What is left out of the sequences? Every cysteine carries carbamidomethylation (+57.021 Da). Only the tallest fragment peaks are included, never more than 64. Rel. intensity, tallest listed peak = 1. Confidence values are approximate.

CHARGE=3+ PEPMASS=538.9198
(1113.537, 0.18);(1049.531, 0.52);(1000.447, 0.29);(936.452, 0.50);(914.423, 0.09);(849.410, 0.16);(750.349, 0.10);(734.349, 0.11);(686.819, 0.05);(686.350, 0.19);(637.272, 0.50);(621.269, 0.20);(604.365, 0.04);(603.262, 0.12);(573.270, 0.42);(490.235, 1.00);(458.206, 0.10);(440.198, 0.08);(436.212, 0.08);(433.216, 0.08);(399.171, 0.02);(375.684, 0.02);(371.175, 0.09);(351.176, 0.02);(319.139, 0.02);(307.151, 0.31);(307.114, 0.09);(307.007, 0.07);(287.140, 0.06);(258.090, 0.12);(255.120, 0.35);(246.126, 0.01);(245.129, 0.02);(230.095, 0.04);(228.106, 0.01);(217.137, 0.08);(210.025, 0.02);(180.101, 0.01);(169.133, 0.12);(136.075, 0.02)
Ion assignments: 433.216 [y_4], 490.235 [y_5], 637.272 [y_6], 319.139 [y_6^2], 750.349 [y_7], 375.684 [y_7^2], 1000.447 [y_9], 1113.537 [y_10], 245.129 [b_2], 573.270 [y_6-CH4SO], 287.140 [y_6-CH4SO^2], 936.452 [y_9-CH4SO], 1049.531 [y_10-CH4SO], 217.137 [a_2], 371.175 [int. PCL], 458.206 [int. PCLS], 621.269 [int. PCLSY], 734.349 [int. PCLSYL], 136.075 [imm. Y]
Suggested sequence: LMPCLSYLM[+15.9949]GGSNR (firm)
Modifications: oxidation on M9; Monoisotopic mass: 1613.7364 Da; Matched intensity: 68%

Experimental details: Proteolysis: trypsin. The data come from Q Exactive.